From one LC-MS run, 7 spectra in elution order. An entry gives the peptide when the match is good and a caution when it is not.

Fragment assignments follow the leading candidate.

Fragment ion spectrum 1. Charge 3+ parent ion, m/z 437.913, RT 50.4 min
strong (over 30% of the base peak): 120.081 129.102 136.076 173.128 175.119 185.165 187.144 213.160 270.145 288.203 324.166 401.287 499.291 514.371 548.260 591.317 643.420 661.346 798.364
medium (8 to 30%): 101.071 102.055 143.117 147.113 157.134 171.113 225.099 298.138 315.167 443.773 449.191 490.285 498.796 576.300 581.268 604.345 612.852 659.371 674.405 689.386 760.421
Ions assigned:
175.12	y1 +R
288.20	y2 +L
401.29	y3 +I
514.37	y4 +L
643.42	y5 +E
443.77	y7^2+ +DK
499.29	y8^2+ +Q[Ammonia-loss]
612.85	y10^2+ +NI
315.17	b3 +SNI
798.36	b7
490.29	y8-H2O^2+
604.35	y10-NH3^2+
298.14	b3-NH3
102.06	immonium E
Best match: SNIQ[Ammonia-loss]DKELILR (70%); alternatively SN[Ammonia-loss]IQDKELILR (5%); alternatively none of these (25%)

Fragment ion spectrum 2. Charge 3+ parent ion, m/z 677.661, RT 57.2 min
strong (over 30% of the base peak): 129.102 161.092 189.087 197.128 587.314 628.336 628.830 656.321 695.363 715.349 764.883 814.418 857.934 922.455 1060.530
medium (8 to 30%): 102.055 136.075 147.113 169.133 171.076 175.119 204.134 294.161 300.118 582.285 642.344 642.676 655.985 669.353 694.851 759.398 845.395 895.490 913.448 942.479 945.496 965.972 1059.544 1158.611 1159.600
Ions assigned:
175.12	y1 +R
1060.53	y9
694.85	y12^2+ +NLT
628.83	y11-H2O^2+
655.99	precursor-CH4SO^3+
102.06	immonium E
656.32	precursor-CH4SO^3+ isotope
Best match: M[Oxidation]EDLHNLTGPMTDDRIR as its M+1 isotope (35%); alternatively none of these (65%)

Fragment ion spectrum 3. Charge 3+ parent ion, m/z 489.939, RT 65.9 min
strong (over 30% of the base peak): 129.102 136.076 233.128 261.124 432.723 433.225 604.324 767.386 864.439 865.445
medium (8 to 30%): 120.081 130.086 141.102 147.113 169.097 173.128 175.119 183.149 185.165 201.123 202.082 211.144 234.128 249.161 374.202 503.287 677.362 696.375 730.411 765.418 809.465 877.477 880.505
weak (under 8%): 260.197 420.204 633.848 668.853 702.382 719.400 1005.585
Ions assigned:
147.11	y1 +K
260.20	y2 +I
730.41	y6
877.48	y7 +F
503.29	y8^2+ +K
633.85	y10^2+ +NF
677.36	y11^2+ +S
201.12	b2 +LS
129.10	y1-H2O
130.09	y1-NH3
668.85	y11-NH3^2+
173.13	a2
120.08	immonium F
Best match: LSNFKFENLNIK as its M+1 isotope (99%)
Elemental formula: C68H107N17O19 | Backbone bonds with an ion: 7 of 11

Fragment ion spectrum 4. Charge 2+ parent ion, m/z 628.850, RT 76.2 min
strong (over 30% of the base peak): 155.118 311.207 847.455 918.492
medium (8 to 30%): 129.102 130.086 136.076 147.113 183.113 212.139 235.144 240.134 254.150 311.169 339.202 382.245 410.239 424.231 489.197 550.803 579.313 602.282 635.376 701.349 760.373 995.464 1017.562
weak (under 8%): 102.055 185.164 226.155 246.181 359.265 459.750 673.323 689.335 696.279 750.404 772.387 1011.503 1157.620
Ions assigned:
147.11	y1 +K
246.18	y2 +V
359.27	y3 +L
635.38	y5 +FE
750.40	y6 +D
847.46	y7 +P
424.23	y7^2+
918.49	y8 +A
459.75	y8^2+
1017.56	y9 +V
550.80	y10^2+ +T[Dehydrated]
1157.62	y11 +G
579.31	y11^2+
240.13	b3 +VGT[Dehydrated]
339.20	b4 +V
410.24	b5 +A
130.09	y1-NH3
129.10	a2
212.14	a3
311.21	a4
382.25	a5
155.12	int. T[Dehydrated]V-CO
183.11	int. T[Dehydrated]V
254.15	int. T[Dehydrated]VA
311.17	int. GT[Dehydrated]VA
489.20	int. PDFE
602.28	int. PDFEL
701.35	int. PDFELV
102.06	immonium E
Best match: VGT[Dehydrated]VAPDFELVK (90%)
Elemental formula: C59H93N13O17 | Backbone bonds with an ion: 10 of 11

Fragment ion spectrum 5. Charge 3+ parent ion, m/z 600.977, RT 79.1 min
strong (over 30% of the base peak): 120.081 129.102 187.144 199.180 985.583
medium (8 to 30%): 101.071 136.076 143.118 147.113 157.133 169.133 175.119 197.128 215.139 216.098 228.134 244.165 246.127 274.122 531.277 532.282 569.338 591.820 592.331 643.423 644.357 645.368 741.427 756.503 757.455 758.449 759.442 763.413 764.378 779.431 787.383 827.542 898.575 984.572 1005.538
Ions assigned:
147.11	y1 +K
244.17	y2 +P
787.38	y13^2+
129.10	y1-H2O
199.18	a2
101.07	immonium Q
120.08	immonium F
136.08	immonium Y
Best match: IISDIFEYTSQKMPK as its M+1 isotope (55%); alternatively none of these (45%)

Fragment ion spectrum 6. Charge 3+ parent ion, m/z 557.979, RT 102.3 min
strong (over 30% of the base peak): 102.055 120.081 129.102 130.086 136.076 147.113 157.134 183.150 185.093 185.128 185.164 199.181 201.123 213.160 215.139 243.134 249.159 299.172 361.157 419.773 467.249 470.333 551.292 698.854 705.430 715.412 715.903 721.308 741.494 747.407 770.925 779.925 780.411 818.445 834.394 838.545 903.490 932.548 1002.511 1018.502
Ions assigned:
147.11	y1 +K
470.33	y4 +PLI
741.49	y7 +SLA
838.55	y8 +P
419.77	y8^2+
715.41	y13^2+
779.93	y14^2+ +E
243.13	b2 +IE
721.31	b6
834.39	b7 +I
129.10	y1-H2O
130.09	y1-NH3
770.93	y14-H2O^2+
215.14	a2
102.06	immonium E
Best match: IENNIDIPSLAPLIK with a sodium ion in place of a proton (+21.982 Da); the site is not settled (45%); alternatively IENNIDLPSLAPLIK plus a sodium ion in place of a proton (+21.982 Da), site not determined (45%)

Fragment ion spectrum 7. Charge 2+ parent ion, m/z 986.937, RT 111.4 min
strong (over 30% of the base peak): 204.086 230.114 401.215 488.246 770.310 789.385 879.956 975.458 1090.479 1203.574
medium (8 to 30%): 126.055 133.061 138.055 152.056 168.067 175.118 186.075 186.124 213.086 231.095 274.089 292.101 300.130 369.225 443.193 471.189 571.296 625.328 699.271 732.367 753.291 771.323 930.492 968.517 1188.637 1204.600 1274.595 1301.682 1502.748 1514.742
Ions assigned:
175.12	y1 +R
401.22	y3 +PE
488.25	y4 +S
732.37	y6 +PF
789.39	y7 +G
975.46	y9 +GE
1090.48	y10 +D
1203.57	y11 +L
1274.60	y12 +A
471.19	b4
699.27	b6 +NN
770.31	b7 +A
753.29	b7-NH3
443.19	a4
300.13	int. NNA
Best match: C[Pyro-carbamidomethyl]IDVNNALDGEGPFSPER (70%); alternatively none of these (30%)

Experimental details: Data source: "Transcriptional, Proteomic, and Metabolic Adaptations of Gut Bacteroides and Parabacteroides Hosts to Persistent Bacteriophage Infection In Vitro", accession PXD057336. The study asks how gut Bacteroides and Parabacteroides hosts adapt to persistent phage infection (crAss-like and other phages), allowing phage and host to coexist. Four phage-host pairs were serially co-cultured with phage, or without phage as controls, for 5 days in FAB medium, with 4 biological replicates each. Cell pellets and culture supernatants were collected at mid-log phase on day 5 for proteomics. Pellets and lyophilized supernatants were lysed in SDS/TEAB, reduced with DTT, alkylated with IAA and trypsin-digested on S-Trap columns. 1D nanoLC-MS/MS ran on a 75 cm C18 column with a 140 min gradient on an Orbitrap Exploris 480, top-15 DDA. Enzyme: trypsin. Fragmentation: HCD; instrument: Orbitrap Exploris 480.